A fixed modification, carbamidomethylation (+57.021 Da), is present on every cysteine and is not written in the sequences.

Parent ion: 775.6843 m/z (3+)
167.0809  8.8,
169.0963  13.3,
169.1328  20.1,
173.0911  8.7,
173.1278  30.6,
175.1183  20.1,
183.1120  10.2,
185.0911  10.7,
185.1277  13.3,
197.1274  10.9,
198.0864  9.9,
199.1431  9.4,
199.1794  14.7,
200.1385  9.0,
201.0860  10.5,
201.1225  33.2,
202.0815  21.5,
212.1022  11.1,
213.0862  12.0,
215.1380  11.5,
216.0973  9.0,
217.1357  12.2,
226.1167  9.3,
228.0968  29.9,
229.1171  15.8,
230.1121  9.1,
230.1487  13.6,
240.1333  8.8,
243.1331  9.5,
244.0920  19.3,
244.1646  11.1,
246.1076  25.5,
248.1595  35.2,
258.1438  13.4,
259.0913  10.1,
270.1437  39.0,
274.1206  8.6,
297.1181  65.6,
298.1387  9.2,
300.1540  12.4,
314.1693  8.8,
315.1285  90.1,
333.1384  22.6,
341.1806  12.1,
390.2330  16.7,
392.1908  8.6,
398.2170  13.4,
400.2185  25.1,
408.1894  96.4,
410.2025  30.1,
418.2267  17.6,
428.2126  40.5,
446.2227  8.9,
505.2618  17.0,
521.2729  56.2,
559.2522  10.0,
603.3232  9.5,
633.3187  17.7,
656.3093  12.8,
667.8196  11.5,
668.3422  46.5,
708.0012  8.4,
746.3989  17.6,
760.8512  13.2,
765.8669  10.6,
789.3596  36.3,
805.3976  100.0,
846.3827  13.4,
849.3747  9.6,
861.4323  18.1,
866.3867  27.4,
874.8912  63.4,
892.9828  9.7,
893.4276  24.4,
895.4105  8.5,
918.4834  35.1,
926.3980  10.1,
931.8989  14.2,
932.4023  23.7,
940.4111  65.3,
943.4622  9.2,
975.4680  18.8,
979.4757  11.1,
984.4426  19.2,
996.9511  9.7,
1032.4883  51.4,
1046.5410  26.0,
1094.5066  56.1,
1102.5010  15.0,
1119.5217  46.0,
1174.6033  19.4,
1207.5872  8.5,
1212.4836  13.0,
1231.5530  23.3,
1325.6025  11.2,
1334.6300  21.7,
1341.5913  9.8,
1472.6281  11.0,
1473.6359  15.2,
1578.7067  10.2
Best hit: SASSIMGNGGECQQIHFICTK
Assignment confidence: 50%
Could also be: SASSLMGNGGECQQIHFICTK [50%]
These differ only by I and L, which have the same mass.
Annotation (first sequence): 805.3976 y(6); 408.1894 y(3); 315.1285 b(4)-H2O; 940.4111 y(16)++; 874.8912 y(15)++; 521.2729 y(4); 668.3422 y(5); 428.2126 b(5)-H2O; 789.3596 y(13)++; 248.1595 y(2); 918.4834 y(7); 201.1225 int(SI); 173.1278 int(SI-CO); 228.0968 b(3)-H2O; 866.3867 y(15)-NH3++; 1046.5410 y(8); 246.1076 b(3); 932.4023 y(16)-NH3++ iso1; 333.1384 b(4); 1334.6300 y(10); 1174.6033 y(9); 244.0920 int(GGE); 418.2267 a(5); 931.8989 y(16)-NH3++; 230.1487 y(2)-H2O; 846.3827 y(14)++; 398.2170 int(IHF); 760.8512 y(12)++; 667.8196 y(10)++; 183.1120 int(SI-H2O); 559.2522 b(6)-H2O; 996.9511 y(17)++; 446.2227 b(5); 274.1206 int(IC)

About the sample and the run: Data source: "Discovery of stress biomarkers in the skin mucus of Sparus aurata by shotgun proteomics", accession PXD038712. Taxon: Sparus aurata. Sample details: material: skin mucus; treatment: hypoxia. Protease used: trypsin. The instrument in this experiment was Q Exactive.